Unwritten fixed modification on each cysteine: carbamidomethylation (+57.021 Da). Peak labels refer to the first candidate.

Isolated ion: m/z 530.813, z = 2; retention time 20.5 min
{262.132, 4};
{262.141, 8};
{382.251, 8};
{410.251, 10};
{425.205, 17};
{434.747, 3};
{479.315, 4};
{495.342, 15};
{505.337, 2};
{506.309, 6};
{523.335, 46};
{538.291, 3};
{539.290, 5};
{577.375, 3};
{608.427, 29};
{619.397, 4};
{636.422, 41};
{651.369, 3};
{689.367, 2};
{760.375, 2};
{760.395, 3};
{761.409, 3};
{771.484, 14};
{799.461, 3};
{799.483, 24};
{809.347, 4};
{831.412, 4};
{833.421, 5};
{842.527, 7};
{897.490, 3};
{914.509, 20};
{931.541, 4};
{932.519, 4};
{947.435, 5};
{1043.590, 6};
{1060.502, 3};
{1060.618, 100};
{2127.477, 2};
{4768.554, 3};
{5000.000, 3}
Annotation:
- 262.141: y2
- 425.205: y3
- 538.291: y4
- 651.369: y5
- 410.251: b4
- 523.335: b5
- 636.422: b6
- 799.483: b7
- 914.509: b8
- 506.309: b5-NH3
- 619.397: b6-NH3
- 897.490: b8-NH3
- 495.342: a5
- 608.427: a6
- 771.484: a7
- 1060.618: precursor
Ranking:
- RGPVIIYDK [firm, 99%]
Modifications: none | Formula: C49H81N13O13 | Explained intensity: 79% | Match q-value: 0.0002 | Residues whose order the peaks leave open: R1-V4

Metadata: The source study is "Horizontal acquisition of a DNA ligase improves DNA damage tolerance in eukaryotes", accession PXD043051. Species of origin: Adineta vaga. Conditions of this sample: material: whole animal soluble protein extract. Protease used: trypsin. Measurements were performed with timsTOF Pro as the instrument.